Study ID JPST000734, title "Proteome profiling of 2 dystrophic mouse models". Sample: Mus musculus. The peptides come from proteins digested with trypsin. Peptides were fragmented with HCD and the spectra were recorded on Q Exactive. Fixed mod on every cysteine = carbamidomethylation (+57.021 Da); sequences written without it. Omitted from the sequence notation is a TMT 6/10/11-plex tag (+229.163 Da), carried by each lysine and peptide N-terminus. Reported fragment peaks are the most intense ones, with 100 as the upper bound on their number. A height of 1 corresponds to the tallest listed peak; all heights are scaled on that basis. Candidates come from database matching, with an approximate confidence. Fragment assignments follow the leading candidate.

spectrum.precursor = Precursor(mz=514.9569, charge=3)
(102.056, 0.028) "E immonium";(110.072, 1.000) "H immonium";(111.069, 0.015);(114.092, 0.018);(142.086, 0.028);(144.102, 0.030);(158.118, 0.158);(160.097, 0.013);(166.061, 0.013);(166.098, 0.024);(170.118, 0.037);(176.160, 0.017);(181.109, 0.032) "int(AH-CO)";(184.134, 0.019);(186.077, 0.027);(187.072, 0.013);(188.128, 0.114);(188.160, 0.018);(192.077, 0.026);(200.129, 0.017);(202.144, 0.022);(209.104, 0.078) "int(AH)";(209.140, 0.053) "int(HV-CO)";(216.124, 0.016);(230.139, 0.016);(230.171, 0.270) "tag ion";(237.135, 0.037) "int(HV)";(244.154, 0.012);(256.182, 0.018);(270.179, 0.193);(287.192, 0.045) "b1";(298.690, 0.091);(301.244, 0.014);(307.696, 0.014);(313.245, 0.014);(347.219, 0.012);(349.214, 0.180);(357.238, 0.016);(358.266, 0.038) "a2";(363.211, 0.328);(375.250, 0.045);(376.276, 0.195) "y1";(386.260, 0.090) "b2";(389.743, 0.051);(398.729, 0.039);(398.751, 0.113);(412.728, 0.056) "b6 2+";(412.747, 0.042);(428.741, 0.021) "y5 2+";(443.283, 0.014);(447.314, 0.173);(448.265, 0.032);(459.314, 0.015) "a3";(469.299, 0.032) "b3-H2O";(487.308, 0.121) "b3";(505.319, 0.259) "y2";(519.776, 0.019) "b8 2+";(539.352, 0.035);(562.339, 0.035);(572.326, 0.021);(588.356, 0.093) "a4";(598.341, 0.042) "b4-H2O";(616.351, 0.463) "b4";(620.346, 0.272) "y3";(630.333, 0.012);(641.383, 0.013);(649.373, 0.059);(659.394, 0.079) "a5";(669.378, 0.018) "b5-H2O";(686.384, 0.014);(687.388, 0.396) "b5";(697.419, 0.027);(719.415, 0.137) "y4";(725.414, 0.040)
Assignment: GVTEAHVDQ[Deamidated]K
Confidence: almost certain
Competing matches: none
Calculated mass: 1541.8455 Da; Intensity explained: 63%; Protein: Glutamine amidotransferase-like class 1 domain-containing protein 3, mitochondrial (Gatd3, Q9D172); Residues: 222-231; Protein's organism: Mus musculus; Precursor neutral mass: 1541.849 Da